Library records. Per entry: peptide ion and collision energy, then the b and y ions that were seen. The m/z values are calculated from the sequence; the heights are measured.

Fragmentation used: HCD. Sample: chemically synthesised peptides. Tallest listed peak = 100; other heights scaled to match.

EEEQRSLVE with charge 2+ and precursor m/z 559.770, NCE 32
148.060;100 [y1]
872.411;89 [b7]
860.447;67 [y7]
247.129;58 [y2]
971.479;36 [b8]
759.327;25 [b6]
731.405;19 [y6]
603.346;17 [y5]
259.092;16 [b2]
672.295;8 [b5]
380.167;7 [b6^2]
989.490;7 [y8]
436.709;5 [b7^2]

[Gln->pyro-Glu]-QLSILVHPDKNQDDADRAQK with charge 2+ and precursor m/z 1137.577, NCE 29
819.385;100 [y14^2]
1500.704;66 [y13]
538.324;56 [b5]
774.451;47 [b7]
425.239;42 [b4]
688.374;27 [y6]
502.310;23 [y4]
803.401;22 [y7]
1288.624;22 [y11]
637.392;20 [b6]
1637.763;17 [y14]
986.531;15 [b9]
750.856;13 [y13^2]
1064.525;13 [b19^2]
868.919;11 [y15^2]
1160.529;9 [y10]
925.461;8 [y16^2]
1471.754;8 [b13]
1586.781;8 [b14]
964.977;6 [b17^2]
1403.651;6 [y12]
1114.625;5 [b10]
1772.845;5 [b16]
918.428;3 [y8]
982.003;3 [y17^2]
1000.495;3 [b18^2]
1736.831;3 [y15]
312.155;2 [b3]
346.208;2 [y3]
617.337;2 [y5]
1025.519;2 [y18^2]
1356.727;2 [b12]

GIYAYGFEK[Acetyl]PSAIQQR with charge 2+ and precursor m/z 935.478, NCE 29
799.442;100 [y7]
1302.680;58 [y11]
1098.590;30 [y9]
334.176;29 [b3]
969.548;29 [y8]
1465.743;22 [y12]
405.213;19 [b4]
1245.659;18 [y10]
431.236;14 [y3]
303.178;6 [y2]
544.320;6 [y4]
1536.781;6 [y13]
175.119;4 [y1]
615.357;4 [y5]
702.389;4 [y6]
901.409;4 [b8]
1071.515;4 [b9]
171.113;3 [b2]
568.277;3 [b5]
733.375;3 [y12^2]
625.298;2 [b6]
772.366;2 [b7]
485.277;1 [y8^2]

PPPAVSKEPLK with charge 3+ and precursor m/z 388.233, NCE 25
533.319;100 [y10^2]
484.792;37 [y9^2]
357.250;19 [y3]
363.203;19 [b4]
147.113;16 [y1]
462.271;14 [b5]
508.792;13 [b10^2]
701.419;12 [y6]
403.724;9 [b8^2]
486.292;8 [y4]
351.213;7 [y6^2]
452.250;7 [b9^2]
195.113;6 [b2]
549.303;5 [b6]
614.387;5 [y5]
800.488;4 [y7]
968.578;4 [y9]
871.525;3 [y8]
260.197;2 [y2]
307.697;2 [y5^2]
436.266;2 [y8^2]
677.398;2 [b7]
806.441;2 [b8]
400.747;1 [y7^2]

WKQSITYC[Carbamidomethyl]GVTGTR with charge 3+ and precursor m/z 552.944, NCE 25
590.326;100 [y6]
434.236;69 [y4]
750.356;57 [y7]
375.682;25 [y7^2]
333.188;20 [y3]
533.304;18 [y5]
457.213;15 [y8^2]
913.420;15 [y8]
744.404;14 [b6]
643.356;10 [b5]
907.467;8 [b7]
507.737;7 [y9^2]
662.821;6 [b11^2]
735.872;6 [y13^2]
315.182;5 [b2]
454.237;5 [b7^2]
1014.467;5 [y9]
217.622;4 [y4^2]
534.253;4 [b8^2]
1124.519;4 [b9]
175.119;3 [y1]
372.706;3 [b6^2]
443.240;3 [b3]
530.272;3 [b4]
267.156;2 [y5^2]
276.167;2 [y2]
562.763;2 [b9^2]
612.298;1 [b10^2]
671.825;1 [y12^2]
1067.498;1 [b8]

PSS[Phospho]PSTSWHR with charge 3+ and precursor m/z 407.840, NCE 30
585.289;100 [y4]
312.178;82 [y2]
498.257;76 [y3]
175.119;69 [y1]
686.337;52 [y5]
773.369;48 [y6]
352.090;44 [b3]
435.714;28 [y7^2]
185.092;22 [b2]
293.148;15 [y4^2]
156.593;13 [y2^2]
249.632;10 [y3^2]
343.672;10 [y5^2]
870.422;9 [y7]
387.188;4 [y6^2]

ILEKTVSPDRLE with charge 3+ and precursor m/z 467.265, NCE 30
629.325;100 [y5]
716.357;60 [y6]
643.851;48 [y11^2]
315.166;43 [y5^2]
916.473;42 [y8]
522.788;29 [y9^2]
815.426;25 [y7]
587.309;24 [y10^2]
227.175;17 [b2]
417.246;14 [y3]
532.273;14 [y4]
570.325;10 [b10^2]
358.682;9 [y6^2]
1044.568;5 [y9]
434.761;4 [b8^2]
148.060;3 [y1]
386.234;3 [b7^2]
585.361;3 [b5]
684.429;3 [b6]
771.461;3 [b7]

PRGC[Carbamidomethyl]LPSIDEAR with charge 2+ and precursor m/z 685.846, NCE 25
246.156;100 [y2]
375.199;81 [y3]
996.493;81 [b9]
1125.536;70 [b10]
1117.531;38 [y10]
254.161;29 [b2]
175.119;20 [y1]
787.394;16 [y7]
1196.573;14 [b11]
584.297;10 [b5]
563.271;8 [b10^2]
490.226;6 [y4]
598.790;6 [b11^2]